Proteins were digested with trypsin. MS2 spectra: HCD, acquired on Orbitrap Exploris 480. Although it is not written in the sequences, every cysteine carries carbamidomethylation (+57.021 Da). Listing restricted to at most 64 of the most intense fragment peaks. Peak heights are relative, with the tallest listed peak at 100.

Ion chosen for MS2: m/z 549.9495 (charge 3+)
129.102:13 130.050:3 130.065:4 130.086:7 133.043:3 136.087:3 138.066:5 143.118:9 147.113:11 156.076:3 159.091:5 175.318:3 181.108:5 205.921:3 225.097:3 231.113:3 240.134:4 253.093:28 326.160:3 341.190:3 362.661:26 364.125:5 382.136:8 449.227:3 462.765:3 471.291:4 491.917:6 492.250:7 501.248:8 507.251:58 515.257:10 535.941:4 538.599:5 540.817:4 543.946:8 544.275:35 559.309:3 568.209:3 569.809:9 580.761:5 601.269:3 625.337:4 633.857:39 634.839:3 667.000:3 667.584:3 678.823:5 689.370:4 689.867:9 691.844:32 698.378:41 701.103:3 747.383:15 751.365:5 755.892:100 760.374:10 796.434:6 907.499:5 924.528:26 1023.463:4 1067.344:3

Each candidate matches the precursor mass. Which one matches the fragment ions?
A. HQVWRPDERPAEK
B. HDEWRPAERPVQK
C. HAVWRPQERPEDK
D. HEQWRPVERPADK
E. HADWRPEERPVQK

The answer is B.

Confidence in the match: 99%
Annotation: {"y1": 147.113, "y4": 471.291, "y8": 924.528, "y8^2": 462.765, "y9^2": 540.817, "y10^2": 633.857, "y11^2": 698.378, "y12^2": 755.892, "b2": 253.093, "b3": 382.136, "b4": 568.209, "b5^2": 362.661, "b12^2": 751.365, "y1-H2O": 129.102, "y1-NH3": 130.086, "y8-NH3": 907.499, "y10-NH3^2": 625.337, "y11-H2O^2": 689.370, "y11-NH3^2": 689.867, "y12-NH3^2": 747.383, "b3-H2O": 364.125, "b9-NH3^2": 580.761, "b11-NH3^2": 678.823, "a2": 225.097, "prec-H2O^3": 543.946, "prec-NH3^3": 544.275, "imm W": 159.091}